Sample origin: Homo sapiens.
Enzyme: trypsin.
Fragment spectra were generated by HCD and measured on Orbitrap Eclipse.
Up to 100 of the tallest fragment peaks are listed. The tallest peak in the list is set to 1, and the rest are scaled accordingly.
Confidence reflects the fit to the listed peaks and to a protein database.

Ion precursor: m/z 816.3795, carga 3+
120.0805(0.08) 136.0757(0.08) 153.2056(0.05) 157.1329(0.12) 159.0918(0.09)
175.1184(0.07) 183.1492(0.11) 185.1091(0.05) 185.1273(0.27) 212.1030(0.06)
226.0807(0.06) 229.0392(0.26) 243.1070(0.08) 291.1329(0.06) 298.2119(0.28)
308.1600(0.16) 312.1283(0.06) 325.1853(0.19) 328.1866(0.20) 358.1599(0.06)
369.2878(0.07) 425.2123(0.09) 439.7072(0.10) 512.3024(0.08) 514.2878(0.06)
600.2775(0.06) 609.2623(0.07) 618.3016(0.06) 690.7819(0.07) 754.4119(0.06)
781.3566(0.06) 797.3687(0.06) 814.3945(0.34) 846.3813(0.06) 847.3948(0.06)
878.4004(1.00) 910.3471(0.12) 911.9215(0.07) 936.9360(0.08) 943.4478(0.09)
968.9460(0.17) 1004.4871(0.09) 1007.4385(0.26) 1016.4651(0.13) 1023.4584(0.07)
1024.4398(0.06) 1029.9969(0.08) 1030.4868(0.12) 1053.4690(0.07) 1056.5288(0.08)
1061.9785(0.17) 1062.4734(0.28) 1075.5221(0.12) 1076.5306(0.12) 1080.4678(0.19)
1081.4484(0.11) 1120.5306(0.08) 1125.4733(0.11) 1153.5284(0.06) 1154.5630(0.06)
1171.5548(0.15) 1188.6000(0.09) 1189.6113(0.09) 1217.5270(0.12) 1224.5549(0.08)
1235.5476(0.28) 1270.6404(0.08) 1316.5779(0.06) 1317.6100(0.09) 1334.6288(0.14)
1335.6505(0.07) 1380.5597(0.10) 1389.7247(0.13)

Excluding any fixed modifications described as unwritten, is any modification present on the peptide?
Yes, specifically oxidation on M18.

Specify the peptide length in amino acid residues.
20 residues in total.

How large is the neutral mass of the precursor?
That works out to 2446.117 Da: (m/z − 1.00728) × 3.

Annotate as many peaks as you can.
y17++ isotope 1062.4734, y9 1080.4678, b3 325.1853, y16++ 968.9460, y17++ 1061.9785, b3-NH3 308.1600, y9-CH4SO 1016.4651, y10 1217.5270, y7 910.3471, y11 1380.5597, imm W 159.0918, y16-CH4SO++ 936.9360, imm Y 136.0757, y17-NH3++ 1053.4690, y10++ 609.2623, y1 175.1184, y8 1023.4584, y15++ 911.9215, y10-CH4SO 1153.5284, b2 212.1030, y14++ 847.3948, y11-CH4SO 1316.5779

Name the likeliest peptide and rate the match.
NPIWNETLVYHGITDEDM[Oxidation]QR
Probability correct: 0.99
Not ruled out: none in contention
Likely also present: AILVDLEPGTM[Oxidation]DSVR (2+), giving b2 185.1273, b3 298.2119, y8 878.4004, y10 1120.5306, y12 1334.6288